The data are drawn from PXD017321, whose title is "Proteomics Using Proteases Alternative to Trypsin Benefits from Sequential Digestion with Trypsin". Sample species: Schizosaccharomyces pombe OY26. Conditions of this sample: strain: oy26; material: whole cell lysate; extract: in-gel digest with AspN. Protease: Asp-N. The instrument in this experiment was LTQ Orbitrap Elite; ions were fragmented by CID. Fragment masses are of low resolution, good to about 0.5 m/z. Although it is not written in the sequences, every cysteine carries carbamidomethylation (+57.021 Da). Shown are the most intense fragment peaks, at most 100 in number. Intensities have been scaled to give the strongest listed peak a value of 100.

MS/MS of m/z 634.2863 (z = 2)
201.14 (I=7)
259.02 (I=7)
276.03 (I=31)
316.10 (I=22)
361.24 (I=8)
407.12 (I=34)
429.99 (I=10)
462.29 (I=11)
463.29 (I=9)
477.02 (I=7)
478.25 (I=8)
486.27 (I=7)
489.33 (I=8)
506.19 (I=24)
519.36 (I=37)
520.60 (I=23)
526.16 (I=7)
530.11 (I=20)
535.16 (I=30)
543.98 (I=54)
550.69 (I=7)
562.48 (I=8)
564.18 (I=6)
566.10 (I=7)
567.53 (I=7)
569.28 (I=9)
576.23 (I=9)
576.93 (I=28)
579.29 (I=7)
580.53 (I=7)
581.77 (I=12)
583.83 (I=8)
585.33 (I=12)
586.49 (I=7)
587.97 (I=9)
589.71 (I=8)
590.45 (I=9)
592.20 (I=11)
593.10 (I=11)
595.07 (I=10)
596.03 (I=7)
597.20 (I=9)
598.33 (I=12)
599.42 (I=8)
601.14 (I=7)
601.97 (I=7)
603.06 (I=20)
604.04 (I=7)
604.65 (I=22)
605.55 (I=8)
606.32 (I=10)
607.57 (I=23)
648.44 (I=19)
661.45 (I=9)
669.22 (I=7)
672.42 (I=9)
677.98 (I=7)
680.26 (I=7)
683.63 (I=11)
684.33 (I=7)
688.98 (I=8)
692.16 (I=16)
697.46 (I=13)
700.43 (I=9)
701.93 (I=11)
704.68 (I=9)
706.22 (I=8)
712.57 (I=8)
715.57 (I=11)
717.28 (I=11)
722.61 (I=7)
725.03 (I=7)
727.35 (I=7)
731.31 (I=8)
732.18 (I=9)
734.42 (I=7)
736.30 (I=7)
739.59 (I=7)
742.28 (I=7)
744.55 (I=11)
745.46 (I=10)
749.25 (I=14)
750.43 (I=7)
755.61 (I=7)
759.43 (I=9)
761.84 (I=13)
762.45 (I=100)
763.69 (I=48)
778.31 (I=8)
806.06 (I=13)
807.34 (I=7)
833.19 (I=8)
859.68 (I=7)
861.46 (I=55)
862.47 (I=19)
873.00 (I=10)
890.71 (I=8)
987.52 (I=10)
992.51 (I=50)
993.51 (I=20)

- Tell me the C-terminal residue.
  Residue: lysine (K).

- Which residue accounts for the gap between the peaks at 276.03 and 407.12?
  The observed gap, 131.09, agrees with the residue mass of methionine (M), 131.04.

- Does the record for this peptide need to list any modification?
  No modification to report.

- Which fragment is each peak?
  * 361.24 = y3 +TIK
* 462.29 = y4 +T
* 519.36 = y5 +G
* 648.44 = y6 +E
* 762.45 = y7 +N
* 861.46 = y8 +V
* 992.51 = y9 +M
* 576.93 = y10^2 +C
* 276.03 = b2 +DC
* 407.12 = b3 +M
* 506.19 = b4 +V
* 749.25 = b6 +NE
* 731.31 = b6-H2O
* 478.25 = a4
* 778.31 = a7
* 750.43 = b6+i
* 862.47 = y8+i
* 993.51 = y9+i

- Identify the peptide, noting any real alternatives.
  DCMVNEGTTIK (99%)

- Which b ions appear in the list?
  b2, b3, b4 and b6.

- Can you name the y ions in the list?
  y3, y4, y5, y6, y7, y8, y9 and y10.

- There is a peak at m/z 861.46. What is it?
  You are looking at y8 at m/z 861.46, which corresponds to the last 8 residues (VNEGTTIK), charge 1+.